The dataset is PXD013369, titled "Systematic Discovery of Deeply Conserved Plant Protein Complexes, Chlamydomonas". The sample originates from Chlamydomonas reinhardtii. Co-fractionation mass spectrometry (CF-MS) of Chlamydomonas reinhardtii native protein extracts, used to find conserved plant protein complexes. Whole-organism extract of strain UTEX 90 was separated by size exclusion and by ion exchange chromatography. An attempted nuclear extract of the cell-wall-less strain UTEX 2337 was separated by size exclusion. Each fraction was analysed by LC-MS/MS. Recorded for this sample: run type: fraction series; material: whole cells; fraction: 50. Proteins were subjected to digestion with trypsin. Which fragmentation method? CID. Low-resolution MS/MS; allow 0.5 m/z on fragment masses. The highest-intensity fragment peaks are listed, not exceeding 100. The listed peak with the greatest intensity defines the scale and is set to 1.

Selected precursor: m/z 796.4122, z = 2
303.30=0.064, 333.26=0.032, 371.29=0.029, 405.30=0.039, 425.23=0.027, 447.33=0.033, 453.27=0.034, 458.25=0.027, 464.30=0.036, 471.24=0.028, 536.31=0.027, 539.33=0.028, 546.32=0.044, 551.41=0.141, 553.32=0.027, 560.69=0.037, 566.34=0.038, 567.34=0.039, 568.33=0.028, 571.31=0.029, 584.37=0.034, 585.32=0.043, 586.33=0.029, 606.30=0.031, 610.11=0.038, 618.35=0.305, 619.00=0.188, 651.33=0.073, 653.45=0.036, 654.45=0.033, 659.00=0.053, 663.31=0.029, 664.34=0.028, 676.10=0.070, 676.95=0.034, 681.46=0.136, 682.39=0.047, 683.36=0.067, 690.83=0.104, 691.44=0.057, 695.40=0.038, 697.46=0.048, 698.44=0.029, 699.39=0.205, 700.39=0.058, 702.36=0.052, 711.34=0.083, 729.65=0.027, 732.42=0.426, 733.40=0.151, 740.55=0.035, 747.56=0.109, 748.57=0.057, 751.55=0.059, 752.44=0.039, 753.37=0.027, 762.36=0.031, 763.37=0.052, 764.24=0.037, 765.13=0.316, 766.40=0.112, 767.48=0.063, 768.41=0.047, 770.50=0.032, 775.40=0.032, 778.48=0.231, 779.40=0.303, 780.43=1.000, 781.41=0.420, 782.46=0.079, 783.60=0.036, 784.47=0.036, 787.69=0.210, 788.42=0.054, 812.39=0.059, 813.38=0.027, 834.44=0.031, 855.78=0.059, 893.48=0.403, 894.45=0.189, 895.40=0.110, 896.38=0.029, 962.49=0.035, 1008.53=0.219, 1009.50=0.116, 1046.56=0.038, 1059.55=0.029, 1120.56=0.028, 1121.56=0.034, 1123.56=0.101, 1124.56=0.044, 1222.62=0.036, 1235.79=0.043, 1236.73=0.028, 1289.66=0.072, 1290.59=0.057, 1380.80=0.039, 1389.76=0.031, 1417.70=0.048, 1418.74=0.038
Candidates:
- GALDGGLDIPHNEKR 99%
Modifications: none; Chemical formula: C67H110N22O23; Mass error: -1.0 ppm; Matched intensity: 52%; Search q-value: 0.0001; Species: Chlamydomonas reinhardtii; Residues the ladder does not order: G1-A2, L3-D4, N12-E13
Peak identities:
| m/z | ion |
|---|---|
| 303.30 | y2 |
| 453.27 | b6-H2O |
| 471.24 | b6 |
| 546.32 | y4 |
| 566.34 | b7-H2O |
| 584.37 | b7 |
| 618.35 | y11++ |
| 681.46 | b8-H2O |
| 682.39 | b8-H2O M+1 |
| 683.36 | y5 |
| 699.39 | b8 |
| 700.39 | b8 M+1 |
| 732.42 | y13++ |
| 763.37 | y6-NH3 |
| 780.43 | y6 |
| 781.41 | y6 M+1 |
| 787.69 | prec-H2O++ |
| 812.39 | b9 |
| 813.38 | b9 M+1 |
| 893.48 | y7 |
| 894.45 | y7 M+1 |
| 1008.53 | y8 |
| 1009.50 | y8 M+1 |
| 1046.56 | b11 |
| 1121.56 | y9 |
| 1235.79 | y11 |
| 1236.73 | y11 M+1 |
| 1289.66 | b13 |
| 1290.59 | b13 M+1 |
| 1417.70 | b14 |
| 1418.74 | b14 M+1 |